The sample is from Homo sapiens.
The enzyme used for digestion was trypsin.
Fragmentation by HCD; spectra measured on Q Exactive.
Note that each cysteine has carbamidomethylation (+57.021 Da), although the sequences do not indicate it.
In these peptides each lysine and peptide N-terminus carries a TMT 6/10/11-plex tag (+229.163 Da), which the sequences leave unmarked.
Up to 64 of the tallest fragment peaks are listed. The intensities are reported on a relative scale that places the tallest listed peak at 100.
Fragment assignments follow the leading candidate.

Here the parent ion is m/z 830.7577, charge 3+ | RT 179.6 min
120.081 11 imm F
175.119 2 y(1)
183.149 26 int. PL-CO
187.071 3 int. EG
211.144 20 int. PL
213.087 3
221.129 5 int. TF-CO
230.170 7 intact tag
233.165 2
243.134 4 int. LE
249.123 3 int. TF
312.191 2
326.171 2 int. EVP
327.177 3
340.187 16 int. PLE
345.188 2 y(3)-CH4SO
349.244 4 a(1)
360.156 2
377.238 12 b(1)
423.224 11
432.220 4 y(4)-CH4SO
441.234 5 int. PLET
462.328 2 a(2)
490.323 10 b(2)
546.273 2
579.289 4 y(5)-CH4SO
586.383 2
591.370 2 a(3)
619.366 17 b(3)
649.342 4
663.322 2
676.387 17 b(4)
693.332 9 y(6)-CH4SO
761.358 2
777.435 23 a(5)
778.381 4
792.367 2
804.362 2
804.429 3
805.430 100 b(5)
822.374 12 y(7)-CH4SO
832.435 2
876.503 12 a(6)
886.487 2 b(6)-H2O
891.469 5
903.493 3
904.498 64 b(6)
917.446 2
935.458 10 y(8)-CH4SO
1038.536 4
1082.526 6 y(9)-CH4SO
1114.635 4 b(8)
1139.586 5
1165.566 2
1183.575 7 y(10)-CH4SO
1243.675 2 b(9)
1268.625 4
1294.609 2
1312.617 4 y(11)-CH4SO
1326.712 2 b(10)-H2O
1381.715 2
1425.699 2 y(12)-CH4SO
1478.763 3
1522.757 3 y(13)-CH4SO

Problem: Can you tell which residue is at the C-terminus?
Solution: That is arginine (R).

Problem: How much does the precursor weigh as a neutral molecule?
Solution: By the relation M = (m/z − 1.00728) × 3, M is 2489.251 Da.

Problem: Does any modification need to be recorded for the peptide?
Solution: Yes. Reportable: oxidation on M18.

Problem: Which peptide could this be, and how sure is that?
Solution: FLEGEVPLETFLENFSSM[+15.9949]R (confidence 90%)